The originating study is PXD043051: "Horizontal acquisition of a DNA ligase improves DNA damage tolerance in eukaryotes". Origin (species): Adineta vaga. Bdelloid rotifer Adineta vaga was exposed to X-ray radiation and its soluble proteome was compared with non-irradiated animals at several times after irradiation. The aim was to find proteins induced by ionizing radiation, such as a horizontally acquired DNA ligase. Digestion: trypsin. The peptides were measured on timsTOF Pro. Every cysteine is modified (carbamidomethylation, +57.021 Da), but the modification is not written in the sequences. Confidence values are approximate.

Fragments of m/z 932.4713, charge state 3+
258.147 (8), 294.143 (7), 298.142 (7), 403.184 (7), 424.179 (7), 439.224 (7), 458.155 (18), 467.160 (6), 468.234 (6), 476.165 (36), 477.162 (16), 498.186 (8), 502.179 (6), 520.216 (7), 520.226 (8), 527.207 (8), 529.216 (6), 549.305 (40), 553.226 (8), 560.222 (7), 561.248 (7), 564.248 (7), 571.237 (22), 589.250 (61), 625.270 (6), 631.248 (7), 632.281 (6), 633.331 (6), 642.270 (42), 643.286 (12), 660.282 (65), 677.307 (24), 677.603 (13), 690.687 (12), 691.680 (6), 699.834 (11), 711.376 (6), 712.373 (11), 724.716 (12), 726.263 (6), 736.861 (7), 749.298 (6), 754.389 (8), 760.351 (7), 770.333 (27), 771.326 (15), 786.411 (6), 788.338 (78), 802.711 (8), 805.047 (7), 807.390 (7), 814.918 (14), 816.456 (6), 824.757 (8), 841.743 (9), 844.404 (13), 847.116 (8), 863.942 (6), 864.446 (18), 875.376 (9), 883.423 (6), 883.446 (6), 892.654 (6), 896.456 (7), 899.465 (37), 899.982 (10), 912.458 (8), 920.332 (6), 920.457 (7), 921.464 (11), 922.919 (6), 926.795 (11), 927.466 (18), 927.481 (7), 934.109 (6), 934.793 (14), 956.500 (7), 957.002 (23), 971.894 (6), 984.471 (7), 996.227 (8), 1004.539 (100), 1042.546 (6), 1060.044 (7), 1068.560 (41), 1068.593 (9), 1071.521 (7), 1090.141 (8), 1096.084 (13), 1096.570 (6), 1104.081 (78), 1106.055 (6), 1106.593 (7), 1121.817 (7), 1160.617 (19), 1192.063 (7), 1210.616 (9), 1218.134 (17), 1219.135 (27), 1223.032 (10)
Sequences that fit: {"SGDSELAQPIAVRPTSETIMYPAYAK": "probable"}
Molecular formula: C123H195N31O41S
Monoisotopic mass: 2794.3847 Da
Error: +2.6 ppm
Matched intensity: 52%
Bonds covered: 10 of 25
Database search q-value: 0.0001
Order not shown by the fragments: S1-E5, P9-I10, V12-P14, T15-T18, I19-M20, P22-K26
Fragment assignments: y18++ = 1004.539 | b8+ = 788.338 | y20++ = 1104.081 | b7+ = 660.282 | b6+ = 589.250 | b7-H2O+ = 642.270 | y19++ = 1068.560 | y5+ = 549.305 | y16++ = 899.465 | b5+ = 476.165 | b8-H2O+ = 770.333 | b6-H2O+ = 571.237 | y21++ = 1160.617 | b5-H2O+ = 458.155 | b8-NH3+ = 771.326 | y6+ = 712.373 | prec-NH3+++ = 926.795 | y19-NH3++ = 1060.044 | a8+ = 760.351 | y8+ = 956.500 | a6+ = 561.248 | b18++ = 920.457 | y15++ = 863.942 | b14++ = 711.376